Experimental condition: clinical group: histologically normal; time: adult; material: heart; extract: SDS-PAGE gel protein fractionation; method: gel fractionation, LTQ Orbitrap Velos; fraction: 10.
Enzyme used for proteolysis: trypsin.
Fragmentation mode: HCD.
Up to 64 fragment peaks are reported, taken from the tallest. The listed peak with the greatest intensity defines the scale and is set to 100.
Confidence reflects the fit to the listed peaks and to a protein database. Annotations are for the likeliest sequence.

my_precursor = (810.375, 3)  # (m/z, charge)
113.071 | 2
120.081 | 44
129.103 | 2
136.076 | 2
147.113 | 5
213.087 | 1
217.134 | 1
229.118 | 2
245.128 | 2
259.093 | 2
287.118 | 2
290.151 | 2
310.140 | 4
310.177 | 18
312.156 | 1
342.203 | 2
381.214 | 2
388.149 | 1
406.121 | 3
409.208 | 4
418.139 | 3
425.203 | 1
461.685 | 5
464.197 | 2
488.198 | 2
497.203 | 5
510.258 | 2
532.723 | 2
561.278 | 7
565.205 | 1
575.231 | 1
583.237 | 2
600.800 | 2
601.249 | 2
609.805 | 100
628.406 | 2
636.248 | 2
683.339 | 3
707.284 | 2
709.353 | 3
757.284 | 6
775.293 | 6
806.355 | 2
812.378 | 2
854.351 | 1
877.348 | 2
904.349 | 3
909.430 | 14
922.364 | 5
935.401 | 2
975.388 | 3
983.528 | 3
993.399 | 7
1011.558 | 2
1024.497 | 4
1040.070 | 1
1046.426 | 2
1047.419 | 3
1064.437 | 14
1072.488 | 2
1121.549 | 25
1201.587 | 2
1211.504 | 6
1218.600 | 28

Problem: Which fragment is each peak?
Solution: 120.081 = immonium F; 129.103 = y1-H2O; 136.076 = immonium Y; 147.113 = y1; 213.087 = internal PD; 217.134 = internal FP-CO; 229.118 = internal EV; 245.128 = internal FP; 290.151 = internal FAA; 310.140 = internal PPD; 310.177 = y2; 312.156 = internal PDV; 409.208 = internal PPDV; 425.203 = y3; 510.258 = internal PPDVT; 561.278 = y10^2+; 600.800 = y11-H2O^2+; 609.805 = y11^2+; 683.339 = y12^2+; 709.353 = y6; 757.284 = b6-H2O; 775.293 = b6; 904.349 = b7-H2O; 922.364 = b7; 975.388 = b8-H2O; 993.399 = b8; 1024.497 = y9; 1046.426 = b9-H2O; 1047.419 = b9-NH3; 1064.437 = b9; 1121.549 = y10; 1211.504 = b10; 1218.600 = y11

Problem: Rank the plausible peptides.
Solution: [+43.0058]-EEVDQMFAAFPPDVTGNLDYK
Probability correct: 0.99

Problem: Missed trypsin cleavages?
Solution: None.

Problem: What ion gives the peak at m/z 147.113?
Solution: The peak at m/z 147.113 is y1: the last residue (K), charge 1+.

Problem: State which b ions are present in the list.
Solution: b6, b7, b8, b9 and b10.

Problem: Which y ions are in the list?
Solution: y1, y2, y3, y6, y9, y10, y11 and y12.